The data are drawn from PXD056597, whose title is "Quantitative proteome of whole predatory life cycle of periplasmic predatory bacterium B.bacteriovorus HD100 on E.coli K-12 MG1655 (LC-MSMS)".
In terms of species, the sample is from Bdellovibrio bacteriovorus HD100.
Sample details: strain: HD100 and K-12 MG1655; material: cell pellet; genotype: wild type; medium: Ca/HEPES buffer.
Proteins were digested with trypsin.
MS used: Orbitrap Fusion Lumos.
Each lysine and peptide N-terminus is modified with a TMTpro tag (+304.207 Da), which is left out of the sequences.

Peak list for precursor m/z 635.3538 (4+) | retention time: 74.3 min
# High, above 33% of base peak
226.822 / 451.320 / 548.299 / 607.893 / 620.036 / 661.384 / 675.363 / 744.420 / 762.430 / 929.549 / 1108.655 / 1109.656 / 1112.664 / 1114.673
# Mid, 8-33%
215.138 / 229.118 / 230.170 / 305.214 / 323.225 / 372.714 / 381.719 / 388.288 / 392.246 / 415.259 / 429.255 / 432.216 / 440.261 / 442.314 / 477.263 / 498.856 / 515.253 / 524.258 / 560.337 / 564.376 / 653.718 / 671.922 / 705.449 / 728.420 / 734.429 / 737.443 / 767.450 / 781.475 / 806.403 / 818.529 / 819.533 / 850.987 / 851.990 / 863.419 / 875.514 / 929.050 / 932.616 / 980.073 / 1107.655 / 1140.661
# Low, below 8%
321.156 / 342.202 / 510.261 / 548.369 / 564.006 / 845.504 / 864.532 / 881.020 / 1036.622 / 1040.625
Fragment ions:
305.214 cleaved tag
392.246 b1
442.314 y2^2+
451.320 y1
498.856 y3^2+
560.337 b3
564.376 y4^2+
607.893 y5^2+
671.922 y6^2+
675.363 b4
737.443 y7^2+
806.403 b5
863.419 b6
Top hit: SPADMGTTMQSMLKK [firm, 99%]
Mods: only the fixed ones
Chemical formula: C90[13C]21H191N21[15N]6O32S3
Precursor mass error: +0.9 ppm
Matched intensity: 21%
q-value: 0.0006
Protein: Succinate--CoA ligase [ADP-forming] subunit alpha (sucD, Q6MGW0)
Protein positions: 276-290
Species: Bdellovibrio bacteriovorus
Stretches of unproven order: P2-A3